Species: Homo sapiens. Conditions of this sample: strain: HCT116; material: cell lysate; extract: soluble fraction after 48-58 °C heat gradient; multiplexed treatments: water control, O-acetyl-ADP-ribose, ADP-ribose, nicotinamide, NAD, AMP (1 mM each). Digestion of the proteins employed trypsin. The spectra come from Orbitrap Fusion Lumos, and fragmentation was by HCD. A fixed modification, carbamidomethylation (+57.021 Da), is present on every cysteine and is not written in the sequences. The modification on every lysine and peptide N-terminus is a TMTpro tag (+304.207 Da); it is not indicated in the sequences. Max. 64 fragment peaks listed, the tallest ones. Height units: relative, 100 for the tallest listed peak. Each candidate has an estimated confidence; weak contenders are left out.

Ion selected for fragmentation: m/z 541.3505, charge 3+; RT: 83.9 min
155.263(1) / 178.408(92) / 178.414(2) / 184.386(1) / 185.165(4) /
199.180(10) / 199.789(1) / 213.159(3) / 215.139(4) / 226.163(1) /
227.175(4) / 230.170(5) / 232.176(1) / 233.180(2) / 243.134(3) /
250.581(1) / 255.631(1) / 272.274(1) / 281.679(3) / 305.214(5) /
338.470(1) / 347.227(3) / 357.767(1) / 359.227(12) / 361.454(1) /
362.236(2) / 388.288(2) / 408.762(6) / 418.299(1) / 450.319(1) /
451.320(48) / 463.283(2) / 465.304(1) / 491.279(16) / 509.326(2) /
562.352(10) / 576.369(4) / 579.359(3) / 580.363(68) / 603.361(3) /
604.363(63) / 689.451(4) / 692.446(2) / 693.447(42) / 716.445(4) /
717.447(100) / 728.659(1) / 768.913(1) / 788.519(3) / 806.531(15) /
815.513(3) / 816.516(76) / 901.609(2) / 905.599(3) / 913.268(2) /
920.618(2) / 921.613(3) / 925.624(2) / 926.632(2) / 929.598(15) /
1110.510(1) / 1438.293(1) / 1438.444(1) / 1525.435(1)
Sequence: GEILVIIEK, 90%
PTMs: only the fixed ones
Formula: C63[13C]14H134N12[15N]4O20
Calculated monoisotopic mass: 1621.0311 Da
Error: -0.9 ppm
Intensity explained: 75%
Residues the ladder does not order: none
Fragment ions:
- 451.320: y1
- 226.163: y1(2+)
- 580.363: y2
- 693.447: y3
- 347.227: y3(2+)
- 806.531: y4
- 905.599: y5
- 362.236: b1
- 491.279: b2
- 604.363: b3
- 717.447: b4
- 816.516: b5
- 929.598: b6
- 562.352: y2-H2O
- 281.679: y2-H2O(2+)
- 788.519: y4-H2O
- 463.283: a2
- 576.369: a3
- 689.451: a4
- 901.609: a6
- 185.165: int(LV-CO)
- 199.180: int(IL-CO)
- 213.159: int(LV)
- 215.139: int(EI-CO)
- 227.175: int(IL)
- 243.134: int(EI)
- 305.214: intact tag